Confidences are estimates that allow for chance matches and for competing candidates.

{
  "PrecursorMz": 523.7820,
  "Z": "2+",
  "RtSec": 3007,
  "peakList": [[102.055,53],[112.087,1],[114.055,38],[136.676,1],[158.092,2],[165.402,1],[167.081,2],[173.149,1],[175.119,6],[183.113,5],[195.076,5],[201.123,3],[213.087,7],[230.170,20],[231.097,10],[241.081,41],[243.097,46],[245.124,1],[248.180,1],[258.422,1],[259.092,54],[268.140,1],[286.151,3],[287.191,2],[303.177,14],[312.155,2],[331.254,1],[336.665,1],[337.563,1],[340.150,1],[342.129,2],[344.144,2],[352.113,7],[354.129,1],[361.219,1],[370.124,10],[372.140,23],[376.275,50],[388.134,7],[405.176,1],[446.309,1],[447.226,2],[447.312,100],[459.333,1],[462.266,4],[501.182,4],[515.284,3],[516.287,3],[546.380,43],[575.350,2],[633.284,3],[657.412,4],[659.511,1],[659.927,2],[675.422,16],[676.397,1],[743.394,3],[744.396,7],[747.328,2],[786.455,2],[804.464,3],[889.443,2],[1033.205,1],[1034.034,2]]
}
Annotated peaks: 376.275 y1, 447.312 y2, 546.380 y3, 675.422 y4, 804.464 y5, 114.055 b1, 243.097 b2, 372.140 b3, 501.182 b4, 657.412 y4-H2O, 786.455 y5-H2O, 354.129 b3-H2O, 344.144 a3, 231.097 internal EE-CO, 241.081 internal EE-H2O, 259.092 internal EE, 370.124 internal EEE-H2O, 388.134 internal EEE, 102.055 E immonium, 230.170 intact tag
Peptide candidates:
1. (ac)-AEEEVAK(tmt) (prob. 0.99)
Mods: acetylation on the N-terminus and a TMT 6/10/11-plex tag on K7
Calculated monoisotopic mass: 1045.5494 Da
Mass error: +0.0 ppm
Matched intensity: 82%
Protein match: Rabankyrin-5 (Ankfy1, Q810B6)
Position in protein: 2-8
Taxon: Mus musculus
Observed mass: 1045.549 Da

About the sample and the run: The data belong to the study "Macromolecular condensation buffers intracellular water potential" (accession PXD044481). Species of origin: Mus musculus. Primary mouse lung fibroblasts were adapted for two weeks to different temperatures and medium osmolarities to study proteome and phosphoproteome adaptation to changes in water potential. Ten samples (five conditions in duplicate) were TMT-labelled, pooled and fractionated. Cleaved with trypsin. Fragmentation by HCD; spectra measured on Q Exactive.